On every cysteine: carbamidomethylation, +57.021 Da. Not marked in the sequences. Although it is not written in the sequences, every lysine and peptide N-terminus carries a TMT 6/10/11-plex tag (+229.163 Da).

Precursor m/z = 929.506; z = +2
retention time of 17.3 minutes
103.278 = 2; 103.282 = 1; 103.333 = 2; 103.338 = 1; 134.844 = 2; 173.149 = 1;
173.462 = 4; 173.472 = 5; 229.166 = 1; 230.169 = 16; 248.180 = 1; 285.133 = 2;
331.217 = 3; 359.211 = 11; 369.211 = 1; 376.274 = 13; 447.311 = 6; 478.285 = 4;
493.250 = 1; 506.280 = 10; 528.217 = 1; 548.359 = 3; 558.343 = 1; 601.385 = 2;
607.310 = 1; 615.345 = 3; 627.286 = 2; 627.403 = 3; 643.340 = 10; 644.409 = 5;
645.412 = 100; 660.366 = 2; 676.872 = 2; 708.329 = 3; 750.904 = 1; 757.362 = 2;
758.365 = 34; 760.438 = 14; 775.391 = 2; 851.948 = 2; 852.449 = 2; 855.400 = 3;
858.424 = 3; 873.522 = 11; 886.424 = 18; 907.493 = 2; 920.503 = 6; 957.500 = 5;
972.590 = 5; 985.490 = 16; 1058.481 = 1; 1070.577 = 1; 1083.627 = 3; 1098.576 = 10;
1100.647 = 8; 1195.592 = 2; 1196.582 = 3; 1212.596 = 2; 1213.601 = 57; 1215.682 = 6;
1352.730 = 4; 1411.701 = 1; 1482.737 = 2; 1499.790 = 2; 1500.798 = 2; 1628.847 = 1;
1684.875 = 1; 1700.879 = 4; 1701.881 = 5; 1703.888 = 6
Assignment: EFHDQVIDPTAK
Confidence: 0.99
Bonds covered: 11 of 11
Neutral mass: 1856.997 Da
Order not fixed by the main ion series: none
Interpreted peaks: intact tag = 230.17 | internal-FH = 285.13 | a1 = 331.22 | b1 = 359.21 | y1 = 376.27 | y2 = 447.31 | a2 = 478.29 | b6++ = 493.25 | b2 = 506.28 | internal-FHDQ = 528.22 | y3 = 548.36 | b8++ = 607.31 | a3 = 615.35 | y4-H2O = 627.40 | b3 = 643.34 | y4 = 645.41 | y10++ = 676.87 | b4 = 758.37 | y5 = 760.44 | a5 = 858.42 | y6 = 873.52 | b5 = 886.42 | p-H2O++ = 920.50 | a6 = 957.50 | y7 = 972.59 | b6 = 985.49 | a7 = 1070.58 | y8-NH3 = 1083.63 | b7 = 1098.58 | y8 = 1100.65 | b8-H2O = 1195.59 | b8-NH3 = 1196.58 | b8 = 1213.60 | y9 = 1215.68 | y10 = 1352.73 | b10 = 1411.70 | b11 = 1482.74 | y11 = 1499.79 | y11 13C = 1500.80

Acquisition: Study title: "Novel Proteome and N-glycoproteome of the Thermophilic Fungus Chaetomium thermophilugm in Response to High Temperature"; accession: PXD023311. Taxon: Thermochaetoides thermophila. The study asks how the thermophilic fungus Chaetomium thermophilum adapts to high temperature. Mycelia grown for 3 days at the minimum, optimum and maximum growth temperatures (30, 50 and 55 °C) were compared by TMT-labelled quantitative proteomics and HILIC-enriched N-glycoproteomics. Experimental condition: strain: CGMCC 3.17990; material: mycelium; medium: CCM medium; time: 3 days growth; temperature: 30, 50 and 55 °C mixed in one TMT set; fraction: 10. The peptides result from digestion with trypsin. Fragmentation was carried out by HCD, with Q Exactive Plus as the instrument.